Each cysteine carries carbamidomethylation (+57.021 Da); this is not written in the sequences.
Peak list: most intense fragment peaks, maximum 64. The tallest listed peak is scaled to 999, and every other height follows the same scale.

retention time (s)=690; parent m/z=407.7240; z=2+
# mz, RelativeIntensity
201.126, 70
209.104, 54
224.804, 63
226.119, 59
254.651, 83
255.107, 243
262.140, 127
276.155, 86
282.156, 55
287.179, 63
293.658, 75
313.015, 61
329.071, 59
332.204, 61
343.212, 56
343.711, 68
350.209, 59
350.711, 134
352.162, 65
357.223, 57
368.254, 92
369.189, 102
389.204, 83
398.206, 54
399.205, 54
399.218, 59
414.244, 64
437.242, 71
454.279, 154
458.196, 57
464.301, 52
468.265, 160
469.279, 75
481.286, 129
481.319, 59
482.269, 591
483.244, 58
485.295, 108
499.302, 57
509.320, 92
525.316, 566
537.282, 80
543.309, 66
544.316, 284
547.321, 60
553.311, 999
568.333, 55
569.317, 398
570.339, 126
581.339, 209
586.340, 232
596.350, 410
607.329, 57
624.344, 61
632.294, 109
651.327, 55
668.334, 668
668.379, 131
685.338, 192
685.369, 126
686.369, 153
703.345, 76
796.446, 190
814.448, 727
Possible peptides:
1) DRPLADK (prob. 99%)
PTMs: none
Monoisotopic mass: 813.4345 Da
Precursor error: -1.3 ppm
Backbone bonds with an ion: 6 of 6
Protein: D-aminoacylase (CCNA_03573, A0A0H3CDF8)
Protein positions: 329-335
Residues the ladder does not order: none
Marked peaks: 255.107 b2-NH3+ | 262.140 y2+ | 350.209 y6++ | 352.162 b3-NH3+ | 369.189 b3+ | 399.205 precursor-NH3++ | 454.279 a4+ | 482.269 b4+ | 525.316 a5+ | 543.309 y5+ | 553.311 b5+ | 668.334 b6+

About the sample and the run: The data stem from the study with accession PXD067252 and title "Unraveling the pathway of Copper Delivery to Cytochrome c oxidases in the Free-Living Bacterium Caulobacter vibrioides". Organism: Caulobacter vibrioides NA1000. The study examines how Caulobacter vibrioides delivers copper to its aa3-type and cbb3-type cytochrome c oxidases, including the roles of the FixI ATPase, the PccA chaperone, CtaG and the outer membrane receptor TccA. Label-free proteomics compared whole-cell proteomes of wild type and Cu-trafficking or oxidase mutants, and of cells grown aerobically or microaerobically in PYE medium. Recorded for this sample: strain: NA1000; material: whole cells. Digestion: trypsin. Recorded on timsTOF Pro.